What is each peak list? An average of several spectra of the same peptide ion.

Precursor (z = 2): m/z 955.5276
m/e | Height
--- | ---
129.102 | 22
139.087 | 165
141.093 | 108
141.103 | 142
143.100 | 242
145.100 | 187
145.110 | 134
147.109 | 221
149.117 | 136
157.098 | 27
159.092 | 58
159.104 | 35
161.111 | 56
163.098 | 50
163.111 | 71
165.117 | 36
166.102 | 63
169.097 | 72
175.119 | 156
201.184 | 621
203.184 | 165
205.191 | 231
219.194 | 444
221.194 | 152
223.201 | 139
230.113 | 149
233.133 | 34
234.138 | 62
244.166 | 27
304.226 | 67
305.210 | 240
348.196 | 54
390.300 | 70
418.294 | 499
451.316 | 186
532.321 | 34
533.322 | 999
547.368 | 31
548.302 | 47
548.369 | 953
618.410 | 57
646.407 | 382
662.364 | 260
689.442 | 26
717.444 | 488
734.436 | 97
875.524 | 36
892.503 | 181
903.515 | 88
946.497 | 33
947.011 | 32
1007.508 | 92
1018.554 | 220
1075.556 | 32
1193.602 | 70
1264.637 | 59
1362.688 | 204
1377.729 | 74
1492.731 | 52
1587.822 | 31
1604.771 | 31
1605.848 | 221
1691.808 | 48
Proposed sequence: (+304.21)-LDLAWDGTGEPK(+304.21)
Certainty: 0.99
Formula: C72[13C]14H136N20[15N]2O26
Intensity explained: 52%
Residues the ladder does not order: G9-E10
Peaks accounted for: Imm-W 159.092 | cleaved tag 305.210 | a1 390.300 | b1 418.294 | y1 451.316 | b2 533.322 | y2 548.369 | a3 618.410 | b3 646.407 | a4 689.442 | b4 717.444 | y4 734.436 | a5 875.524 | y6 892.503 | b5 903.515 | prec-H2O++ 946.497 | prec-NH3++ 947.011 | y7 1007.508 | b6 1018.554 | b7 1075.556 | y8 1193.602 | y9 1264.637 | b10 1362.688 | y10 1377.729 | y11 1492.731

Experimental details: Origin (species): Escherichia coli. Fragmentation = HCD.